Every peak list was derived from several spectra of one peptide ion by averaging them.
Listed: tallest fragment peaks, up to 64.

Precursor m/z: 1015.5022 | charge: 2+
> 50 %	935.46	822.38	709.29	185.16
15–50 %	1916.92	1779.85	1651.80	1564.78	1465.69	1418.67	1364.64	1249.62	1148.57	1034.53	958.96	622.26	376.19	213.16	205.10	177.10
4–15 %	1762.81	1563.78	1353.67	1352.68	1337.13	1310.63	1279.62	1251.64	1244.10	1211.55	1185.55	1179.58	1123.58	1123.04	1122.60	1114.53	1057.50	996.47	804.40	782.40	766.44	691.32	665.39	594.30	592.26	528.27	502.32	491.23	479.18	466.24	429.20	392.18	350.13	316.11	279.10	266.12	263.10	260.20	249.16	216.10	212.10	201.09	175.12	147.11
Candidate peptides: {"IHQSVTDTNVILSMDNSR": "99%"}
Theoretical neutral mass: 2028.9899 Da
Share of listed intensity explained: 67%
Protein match: Keratin, type II cytoskeletal 2 epidermal (KRT2, P35908)
Residues: 324-341
Order taken from the database: N16-S17
Peak labels: y1 at 175.12; internal VI-CO at 185.16; internal VI at 213.16; internal QS at 216.10; internal HQ at 266.12; y3 at 376.19; b4 at 466.24; y4 at 491.23; y5 at 622.26; y6 at 709.29; y7 at 822.38; y8 at 935.46; y17++ at 958.96; b9 at 996.47; y9 at 1034.53; y10 at 1148.57; y11 at 1249.62; y12 at 1364.64; y13 at 1465.69; y14 at 1564.78; y15 at 1651.80; y16-NH3 at 1762.81; y16 at 1779.85; y17 at 1916.92

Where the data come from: The origin of the sample is Homo sapiens. The technique used to fragment the peptides was HCD.